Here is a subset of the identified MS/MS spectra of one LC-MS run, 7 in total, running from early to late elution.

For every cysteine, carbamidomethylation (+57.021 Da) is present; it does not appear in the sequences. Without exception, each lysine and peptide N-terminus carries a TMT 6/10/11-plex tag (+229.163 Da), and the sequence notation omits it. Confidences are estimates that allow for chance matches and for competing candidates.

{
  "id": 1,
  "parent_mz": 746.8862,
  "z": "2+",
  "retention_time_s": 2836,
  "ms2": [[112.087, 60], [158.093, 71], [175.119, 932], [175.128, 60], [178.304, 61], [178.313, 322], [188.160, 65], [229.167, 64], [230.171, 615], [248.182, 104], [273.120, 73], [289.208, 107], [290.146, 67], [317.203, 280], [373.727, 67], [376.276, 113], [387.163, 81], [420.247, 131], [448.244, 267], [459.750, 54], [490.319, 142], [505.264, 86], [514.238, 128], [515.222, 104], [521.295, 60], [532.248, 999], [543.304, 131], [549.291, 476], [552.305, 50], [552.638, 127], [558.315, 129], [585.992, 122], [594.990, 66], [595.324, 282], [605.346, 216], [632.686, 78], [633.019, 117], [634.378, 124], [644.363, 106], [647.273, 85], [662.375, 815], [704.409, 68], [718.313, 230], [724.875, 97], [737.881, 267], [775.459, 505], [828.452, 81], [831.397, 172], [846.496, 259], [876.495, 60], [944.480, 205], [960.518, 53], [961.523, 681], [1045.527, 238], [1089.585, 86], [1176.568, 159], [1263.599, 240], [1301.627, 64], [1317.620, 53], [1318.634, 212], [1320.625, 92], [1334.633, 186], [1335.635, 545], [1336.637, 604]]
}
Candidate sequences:
#1 SMTLIADQNDR (confidence 99%)
Calculated monoisotopic mass: 1491.7554 Da | Precursor mass error: +1.6 ppm | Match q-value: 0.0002 | Precursor neutral mass: 1491.758 Da | Residues whose order the peaks leave open: none
Peak labels: {"y_1": 175.119, "y_2": 290.146, "y_4": 532.248, "y_5": 647.273, "y_6": 718.313, "y_7": 831.397, "y_8": 944.480, "y_9": 1045.527, "y_10": 1176.568, "b_1": 317.203, "b_2": 448.244, "b_3": 549.291, "b_4": 662.375, "b_5": 775.459, "b_6": 846.496, "b_7": 961.523, "b_8": 1089.585, "y_1-NH3": 158.093, "y_2-NH3": 273.120, "y_3-NH3": 387.163, "y_4-H2O": 514.238, "y_4-NH3": 515.222, "b_4-H2O": 644.363, "b_10-NH3": 1301.627, "a_1": 289.208, "a_2": 420.247, "a_3": 521.295, "a_4": 634.378, "prec-H2O++": 737.881, "R-NH3 immonium": 112.087, "whole tag": 230.171}

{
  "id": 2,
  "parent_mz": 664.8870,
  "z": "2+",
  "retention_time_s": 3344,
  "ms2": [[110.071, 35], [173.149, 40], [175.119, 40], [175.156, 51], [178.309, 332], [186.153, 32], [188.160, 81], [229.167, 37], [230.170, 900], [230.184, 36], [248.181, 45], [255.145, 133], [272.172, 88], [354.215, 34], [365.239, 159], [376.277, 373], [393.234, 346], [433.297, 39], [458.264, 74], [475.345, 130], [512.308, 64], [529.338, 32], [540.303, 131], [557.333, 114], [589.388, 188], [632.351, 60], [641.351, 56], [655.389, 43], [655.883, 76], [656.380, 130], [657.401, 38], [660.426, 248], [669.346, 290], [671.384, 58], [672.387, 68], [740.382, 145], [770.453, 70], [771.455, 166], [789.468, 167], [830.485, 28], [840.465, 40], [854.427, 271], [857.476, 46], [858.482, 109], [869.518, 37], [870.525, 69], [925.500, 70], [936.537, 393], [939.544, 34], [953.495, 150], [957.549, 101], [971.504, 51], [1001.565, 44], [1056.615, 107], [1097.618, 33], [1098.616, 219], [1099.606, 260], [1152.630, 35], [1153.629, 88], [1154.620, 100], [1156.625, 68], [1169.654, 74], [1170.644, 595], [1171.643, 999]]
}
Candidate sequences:
#1 YFEANVK (confidence 99%)
Calculated monoisotopic mass: 1327.7542 Da | Precursor mass error: +4.0 ppm | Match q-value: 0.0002 | Precursor neutral mass: 1327.759 Da | Residues whose order the peaks leave open: none
Peak labels: {"y_1": 376.277, "y_2": 475.345, "y_3": 589.388, "y_4": 660.426, "y_5": 789.468, "y_6": 936.537, "b_1": 393.234, "b_2": 540.303, "b_3": 669.346, "b_4": 740.382, "b_5": 854.427, "b_6": 953.495, "y_5-H2O": 771.455, "a_1": 365.239, "a_2": 512.308, "a_3": 641.351, "a_6": 925.500, "prec-H2O++": 655.883, "whole tag": 230.170}

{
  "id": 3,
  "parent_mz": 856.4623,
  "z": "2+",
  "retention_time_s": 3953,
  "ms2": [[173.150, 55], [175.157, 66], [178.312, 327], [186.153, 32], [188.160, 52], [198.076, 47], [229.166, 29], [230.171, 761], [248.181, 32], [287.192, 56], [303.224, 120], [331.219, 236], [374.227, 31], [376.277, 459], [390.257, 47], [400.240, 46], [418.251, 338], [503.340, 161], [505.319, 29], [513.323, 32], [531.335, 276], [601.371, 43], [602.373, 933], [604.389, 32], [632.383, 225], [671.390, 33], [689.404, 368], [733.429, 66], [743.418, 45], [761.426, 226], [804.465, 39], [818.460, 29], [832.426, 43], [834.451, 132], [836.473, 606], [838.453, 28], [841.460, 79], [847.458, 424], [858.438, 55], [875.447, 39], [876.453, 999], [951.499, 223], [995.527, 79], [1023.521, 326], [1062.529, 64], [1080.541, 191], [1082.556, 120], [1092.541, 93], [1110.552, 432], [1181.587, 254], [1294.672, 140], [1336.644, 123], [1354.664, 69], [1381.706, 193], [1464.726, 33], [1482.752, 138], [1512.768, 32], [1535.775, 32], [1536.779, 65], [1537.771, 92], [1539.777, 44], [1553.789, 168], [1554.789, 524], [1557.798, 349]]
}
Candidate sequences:
#1 TSLTEDFSPEK (confidence 99%)
Calculated monoisotopic mass: 1710.9082 Da | Precursor mass error: +1.1 ppm | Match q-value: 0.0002 | Precursor neutral mass: 1710.910 Da | Residues whose order the peaks leave open: none
Peak labels: {"y_1": 376.277, "y_2": 505.319, "y_3": 602.373, "y_4": 689.404, "y_5": 836.473, "y_6": 951.499, "y_7": 1080.541, "y_8": 1181.587, "y_9": 1294.672, "y_10": 1381.706, "b_1": 331.219, "b_2": 418.251, "b_3": 531.335, "b_4": 632.383, "b_5": 761.426, "b_6": 876.453, "b_7": 1023.521, "b_8": 1110.552, "b_10": 1336.644, "y_4-H2O": 671.390, "y_5-H2O": 818.460, "y_7-H2O": 1062.529, "b_2-H2O": 400.240, "b_3-H2O": 513.323, "b_5-H2O": 743.418, "b_6-H2O": 858.438, "b_8-H2O": 1092.541, "a_1": 303.224, "a_2": 390.257, "a_3": 503.340, "a_4": 604.389, "a_5": 733.429, "a_7": 995.527, "a_8": 1082.556, "prec-H2O++": 847.458, "whole tag": 230.171}

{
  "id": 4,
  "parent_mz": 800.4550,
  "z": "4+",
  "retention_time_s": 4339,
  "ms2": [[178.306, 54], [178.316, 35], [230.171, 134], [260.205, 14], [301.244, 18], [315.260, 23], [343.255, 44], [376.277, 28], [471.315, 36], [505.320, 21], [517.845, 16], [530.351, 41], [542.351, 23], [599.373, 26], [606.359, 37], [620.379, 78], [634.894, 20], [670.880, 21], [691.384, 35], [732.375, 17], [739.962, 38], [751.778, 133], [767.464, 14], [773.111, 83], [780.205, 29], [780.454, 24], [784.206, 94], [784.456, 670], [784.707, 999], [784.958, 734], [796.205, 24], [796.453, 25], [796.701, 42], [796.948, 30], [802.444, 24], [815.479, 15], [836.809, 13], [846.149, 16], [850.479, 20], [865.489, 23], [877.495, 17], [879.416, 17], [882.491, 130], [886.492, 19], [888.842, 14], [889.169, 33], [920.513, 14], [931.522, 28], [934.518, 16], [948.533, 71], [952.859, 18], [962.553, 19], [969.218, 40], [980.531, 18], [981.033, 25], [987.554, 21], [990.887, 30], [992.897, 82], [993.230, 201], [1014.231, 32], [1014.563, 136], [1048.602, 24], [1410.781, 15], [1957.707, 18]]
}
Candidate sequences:
#1 IQAGPADKPM[+15.9949]IYVEYKGEEK (confidence 90%)
Calculated monoisotopic mass: 3197.7818 Da | Precursor mass error: +2.9 ppm | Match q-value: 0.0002 | Precursor neutral mass: 3197.791 Da | Residues whose order the peaks leave open: P5-A6, P9-V13, Y15-K16, G17-E18
Peak labels: {"y_1": 376.277, "y_2": 505.320, "y_4": 691.384, "y_6++": 606.359, "y_7++": 670.880, "y_12++": 980.531, "y_13+++": 773.111, "y_17+++": 886.492, "y_19+++": 952.859, "b_1": 343.255, "b_2": 471.315, "b_3": 542.351, "b_4": 599.373, "b_6": 767.464, "b_7": 882.491, "b_8++": 620.379, "b_16+++": 836.809, "y_12-CH4SO++": 948.533, "a_1": 315.260, "prec-CH4SO++++": 784.456, "prec-NH3++++": 796.205, "whole tag": 230.171, "prec-CH4SO++++ 13C": 784.707, "prec-CH4SO++++ 13C2": 784.958, "prec-NH3++++ 13C": 796.453, "prec-NH3++++ 13C2": 796.701, "prec-NH3++++ 13C3": 796.948, "y_12++ 13C": 981.033}

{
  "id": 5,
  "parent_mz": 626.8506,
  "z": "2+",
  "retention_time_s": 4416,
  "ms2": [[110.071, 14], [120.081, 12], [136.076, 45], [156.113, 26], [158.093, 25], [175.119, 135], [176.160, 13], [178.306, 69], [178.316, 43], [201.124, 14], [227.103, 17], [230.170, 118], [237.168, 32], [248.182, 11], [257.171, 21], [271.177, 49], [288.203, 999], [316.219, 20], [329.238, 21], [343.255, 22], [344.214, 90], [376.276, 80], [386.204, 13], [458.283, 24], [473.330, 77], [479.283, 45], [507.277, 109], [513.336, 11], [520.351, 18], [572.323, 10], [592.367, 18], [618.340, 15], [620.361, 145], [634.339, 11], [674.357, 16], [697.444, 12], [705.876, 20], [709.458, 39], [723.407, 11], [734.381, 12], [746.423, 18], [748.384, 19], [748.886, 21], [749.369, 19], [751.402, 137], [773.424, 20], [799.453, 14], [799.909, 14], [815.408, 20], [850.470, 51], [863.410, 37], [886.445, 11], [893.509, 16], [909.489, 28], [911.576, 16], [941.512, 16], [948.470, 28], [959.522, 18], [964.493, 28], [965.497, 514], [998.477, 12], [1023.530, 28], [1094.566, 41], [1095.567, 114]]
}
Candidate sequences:
#1 NYLMVDIR (confidence 99%)
Calculated monoisotopic mass: 1251.6848 Da | Precursor mass error: +1.4 ppm | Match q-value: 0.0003 | Precursor neutral mass: 1251.687 Da | Residues whose order the peaks leave open: none
Peak labels: {"y_1": 175.119, "y_2": 288.203, "y_6": 746.423, "y_7": 909.489, "b_1": 344.214, "b_2": 507.277, "b_3": 620.361, "b_4": 751.402, "b_5": 850.470, "b_6": 965.497, "y_1-NH3": 158.093, "y_2-NH3": 271.177, "y_3-NH3": 386.204, "b_4-NH3": 734.381, "b_6-NH3": 948.470, "a_1": 316.219, "a_2": 479.283, "a_3": 592.367, "a_4": 723.407, "prec-NH3++": 618.340, "Y immonium": 136.076, "whole tag": 230.170}

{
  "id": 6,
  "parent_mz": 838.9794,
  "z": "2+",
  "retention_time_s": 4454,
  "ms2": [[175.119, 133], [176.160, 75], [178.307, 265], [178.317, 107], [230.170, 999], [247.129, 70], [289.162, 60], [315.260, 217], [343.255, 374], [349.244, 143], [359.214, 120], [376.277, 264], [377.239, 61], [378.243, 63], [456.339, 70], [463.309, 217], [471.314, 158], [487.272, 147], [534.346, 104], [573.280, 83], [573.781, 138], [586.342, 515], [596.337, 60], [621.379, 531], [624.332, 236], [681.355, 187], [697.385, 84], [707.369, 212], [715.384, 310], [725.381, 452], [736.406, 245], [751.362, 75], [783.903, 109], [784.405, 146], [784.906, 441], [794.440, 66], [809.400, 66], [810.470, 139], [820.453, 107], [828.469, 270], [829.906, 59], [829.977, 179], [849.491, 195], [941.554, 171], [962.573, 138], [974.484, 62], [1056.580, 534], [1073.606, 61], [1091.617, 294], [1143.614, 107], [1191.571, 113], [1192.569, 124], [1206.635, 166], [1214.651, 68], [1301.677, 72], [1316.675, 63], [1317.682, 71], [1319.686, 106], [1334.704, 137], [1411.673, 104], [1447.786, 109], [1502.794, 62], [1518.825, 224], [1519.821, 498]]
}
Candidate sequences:
#1 LQDELLDSASK (confidence 99%)
Calculated monoisotopic mass: 1675.9398 Da | Precursor mass error: +2.6 ppm | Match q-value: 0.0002 | Precursor neutral mass: 1675.944 Da | Residues whose order the peaks leave open: none
Peak labels: {"y_1": 376.277, "y_2": 463.309, "y_3": 534.346, "y_4": 621.379, "y_5": 736.406, "y_6": 849.491, "y_7": 962.573, "y_8": 1091.617, "y_9": 1206.635, "y_10": 1334.704, "b_1": 343.255, "b_2": 471.314, "b_3": 586.342, "b_4": 715.384, "b_5": 828.469, "b_6": 941.554, "b_7": 1056.580, "b_8": 1143.614, "b_9": 1214.651, "b_10": 1301.677, "y_8-H2O": 1073.606, "y_10-NH3": 1317.682, "a_1": 315.260, "prec-H2O++": 829.977, "whole tag": 230.170}

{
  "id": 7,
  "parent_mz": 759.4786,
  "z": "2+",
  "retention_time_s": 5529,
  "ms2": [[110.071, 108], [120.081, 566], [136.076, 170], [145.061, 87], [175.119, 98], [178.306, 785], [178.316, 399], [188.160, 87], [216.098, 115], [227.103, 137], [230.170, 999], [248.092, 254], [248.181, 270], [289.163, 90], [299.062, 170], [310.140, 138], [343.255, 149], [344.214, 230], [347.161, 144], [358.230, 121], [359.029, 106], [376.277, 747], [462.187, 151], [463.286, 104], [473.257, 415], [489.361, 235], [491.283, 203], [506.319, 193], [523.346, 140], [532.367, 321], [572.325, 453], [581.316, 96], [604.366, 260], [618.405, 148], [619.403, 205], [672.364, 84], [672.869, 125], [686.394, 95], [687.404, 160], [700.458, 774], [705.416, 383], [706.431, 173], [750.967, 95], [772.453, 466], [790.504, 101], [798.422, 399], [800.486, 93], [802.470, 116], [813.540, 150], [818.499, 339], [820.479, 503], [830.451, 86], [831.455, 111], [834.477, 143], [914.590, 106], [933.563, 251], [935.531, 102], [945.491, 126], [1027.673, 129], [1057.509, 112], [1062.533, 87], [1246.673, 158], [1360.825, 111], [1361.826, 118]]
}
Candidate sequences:
#1 NFLTLPNIK (confidence 99%)
Calculated monoisotopic mass: 1516.9383 Da | Precursor mass error: +2.9 ppm | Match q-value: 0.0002 | Precursor neutral mass: 1516.943 Da | Residues whose order the peaks leave open: P6-N7
Peak labels: {"y_1": 376.277, "y_2": 489.361, "y_4": 700.458, "y_5": 813.540, "y_6": 914.590, "y_7": 1027.673, "b_1": 344.214, "b_2": 491.283, "b_3": 604.366, "b_4": 705.416, "b_5": 818.499, "b_4-H2O": 687.404, "b_5-H2O": 800.486, "a_2": 463.286, "a_5": 790.504, "prec-NH3++": 750.967, "F immonium": 120.081, "whole tag": 230.170}

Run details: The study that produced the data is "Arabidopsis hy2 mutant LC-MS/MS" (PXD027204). The sample was sourced from Arabidopsis thaliana. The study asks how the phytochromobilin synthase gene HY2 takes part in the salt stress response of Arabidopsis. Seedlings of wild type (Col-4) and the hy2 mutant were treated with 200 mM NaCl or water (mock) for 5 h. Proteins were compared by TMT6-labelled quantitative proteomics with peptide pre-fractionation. Experimental condition: strain: Col-4; material: seedlings; genotype: wild type; medium: half-strength Murashige and Skoog, 1% sucrose, agar; fraction: 5. The proteins were cleaved with trypsin. Instrument = Orbitrap Fusion Lumos; fragmentation = HCD.